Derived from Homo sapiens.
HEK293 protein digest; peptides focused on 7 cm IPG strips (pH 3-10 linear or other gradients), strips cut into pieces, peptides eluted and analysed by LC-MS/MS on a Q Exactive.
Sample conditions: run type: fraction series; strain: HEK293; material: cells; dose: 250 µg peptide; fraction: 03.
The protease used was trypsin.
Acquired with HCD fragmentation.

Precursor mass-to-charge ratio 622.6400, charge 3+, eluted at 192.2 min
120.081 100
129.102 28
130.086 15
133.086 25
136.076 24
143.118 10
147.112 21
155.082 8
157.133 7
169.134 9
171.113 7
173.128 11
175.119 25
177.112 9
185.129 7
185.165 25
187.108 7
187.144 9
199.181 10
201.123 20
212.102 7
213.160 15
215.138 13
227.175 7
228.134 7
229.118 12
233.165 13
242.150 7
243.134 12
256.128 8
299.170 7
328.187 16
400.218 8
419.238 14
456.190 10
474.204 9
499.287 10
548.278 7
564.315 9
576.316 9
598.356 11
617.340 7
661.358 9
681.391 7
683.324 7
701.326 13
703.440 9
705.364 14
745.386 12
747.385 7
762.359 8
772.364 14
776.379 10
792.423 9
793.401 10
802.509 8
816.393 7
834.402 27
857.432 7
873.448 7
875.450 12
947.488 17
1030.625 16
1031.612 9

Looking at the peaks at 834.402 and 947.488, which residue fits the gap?
Between the peaks lies a gap of 113.086, matching leucine or isoleucine (L/I), for which the residue mass is 113.084.

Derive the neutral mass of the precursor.
1864.898 Da = 3 × (m/z − 1.00728).

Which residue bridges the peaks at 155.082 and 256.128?
Delta = 101.046; match: threonine (T) (residue mass 101.048).

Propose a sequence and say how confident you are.
#1 PGTMSVQAFLEEANLMK | 0.99

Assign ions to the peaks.
y1 147.112 | y5 576.316 | y6 705.364 | y7 834.402 | y8 947.488 | b2 155.082 | b3 256.128 | b5 474.204 | b7 701.326 | b8 772.364 | y1-18 129.102 | y1-17 130.086 | y7-18 816.393 | b5-18 456.190 | b7-18 683.324 | a3 228.134 | int(VQA) 299.170 | imm. F 120.081

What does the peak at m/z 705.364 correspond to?
m/z: 705.364 | Ion: y6 | Description: the last 6 residues (EANLMK), charge 1+

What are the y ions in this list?
y1, y5, y6, y7 and y8.

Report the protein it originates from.
Tyrosine-protein kinase Lyn (LYN, P07948), residues 279 to 295.

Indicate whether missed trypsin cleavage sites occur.
No missed cleavages.